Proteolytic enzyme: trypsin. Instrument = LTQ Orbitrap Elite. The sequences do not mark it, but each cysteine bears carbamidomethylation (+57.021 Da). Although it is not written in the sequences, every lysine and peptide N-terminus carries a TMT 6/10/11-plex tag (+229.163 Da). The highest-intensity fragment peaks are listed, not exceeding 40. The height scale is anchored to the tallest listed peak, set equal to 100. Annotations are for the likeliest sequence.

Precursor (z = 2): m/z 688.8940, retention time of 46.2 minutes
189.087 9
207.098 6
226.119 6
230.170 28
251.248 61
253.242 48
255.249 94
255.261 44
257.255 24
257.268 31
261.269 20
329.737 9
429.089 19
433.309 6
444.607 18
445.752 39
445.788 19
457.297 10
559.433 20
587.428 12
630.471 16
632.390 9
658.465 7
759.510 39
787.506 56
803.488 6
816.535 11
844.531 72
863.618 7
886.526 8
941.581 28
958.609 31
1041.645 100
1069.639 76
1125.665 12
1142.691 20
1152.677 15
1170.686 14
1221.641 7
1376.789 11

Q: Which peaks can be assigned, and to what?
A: 189.087 (y2-H2O) | 207.098 (y2) | 230.170 (whole tag) | 559.433 (a1) | 587.428 (b1) | 630.471 (a2) | 658.465 (b2) | 759.510 (a3) | 787.506 (b3) | 816.535 (a4) | 844.531 (b4) | 941.581 (b5) | 1041.645 (a6) | 1069.639 (b6) | 1142.691 (a7) | 1152.677 (b7-H2O) | 1170.686 (b7)

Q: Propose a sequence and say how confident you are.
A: KAEGPQTST
Estimated confidence: 99%

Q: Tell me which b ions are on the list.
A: b1, b2, b3, b4, b5, b6 and b7.

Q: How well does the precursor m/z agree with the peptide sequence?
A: The deviation from the calculated m/z of 688.8929 is +1.6 ppm.

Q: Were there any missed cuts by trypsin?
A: Uncut after K1; total 1.